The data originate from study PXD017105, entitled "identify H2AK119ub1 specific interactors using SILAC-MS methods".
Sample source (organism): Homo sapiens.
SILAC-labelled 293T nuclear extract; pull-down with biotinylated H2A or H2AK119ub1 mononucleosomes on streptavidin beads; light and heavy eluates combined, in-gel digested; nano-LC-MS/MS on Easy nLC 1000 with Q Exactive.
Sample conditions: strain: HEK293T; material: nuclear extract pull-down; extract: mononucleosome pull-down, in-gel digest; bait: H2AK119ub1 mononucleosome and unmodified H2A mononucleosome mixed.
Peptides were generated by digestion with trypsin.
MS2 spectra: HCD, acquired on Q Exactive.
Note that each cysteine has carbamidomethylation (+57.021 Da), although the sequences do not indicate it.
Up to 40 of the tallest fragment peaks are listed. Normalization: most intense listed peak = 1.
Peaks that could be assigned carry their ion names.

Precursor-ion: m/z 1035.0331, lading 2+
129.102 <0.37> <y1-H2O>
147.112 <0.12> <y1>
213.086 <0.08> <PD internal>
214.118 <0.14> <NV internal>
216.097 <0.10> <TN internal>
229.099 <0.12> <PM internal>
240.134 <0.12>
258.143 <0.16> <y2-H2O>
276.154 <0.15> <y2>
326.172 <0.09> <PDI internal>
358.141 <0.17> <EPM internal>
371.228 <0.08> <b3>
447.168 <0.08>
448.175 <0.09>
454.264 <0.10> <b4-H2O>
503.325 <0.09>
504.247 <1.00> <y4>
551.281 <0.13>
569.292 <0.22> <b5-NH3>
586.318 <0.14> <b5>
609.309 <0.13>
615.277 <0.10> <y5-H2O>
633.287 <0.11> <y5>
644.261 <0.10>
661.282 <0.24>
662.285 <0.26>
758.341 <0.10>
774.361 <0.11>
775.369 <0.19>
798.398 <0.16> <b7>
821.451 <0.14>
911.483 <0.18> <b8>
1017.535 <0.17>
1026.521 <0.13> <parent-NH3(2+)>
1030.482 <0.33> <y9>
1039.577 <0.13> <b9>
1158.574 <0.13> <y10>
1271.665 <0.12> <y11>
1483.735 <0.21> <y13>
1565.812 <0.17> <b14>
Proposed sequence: KLETNPDIKPSNVEPMEK
Chance of being right: 99%
Molecular formula: C89H149N23O31S | Theoretical neutral mass: 2068.0511 Da | Precursor error: +0.3 ppm | Bond coverage: 9 of 17 | Protein: Guanine nucleotide-binding protein-like 3 (GNL3, Q9BVP2) | Location: 91-108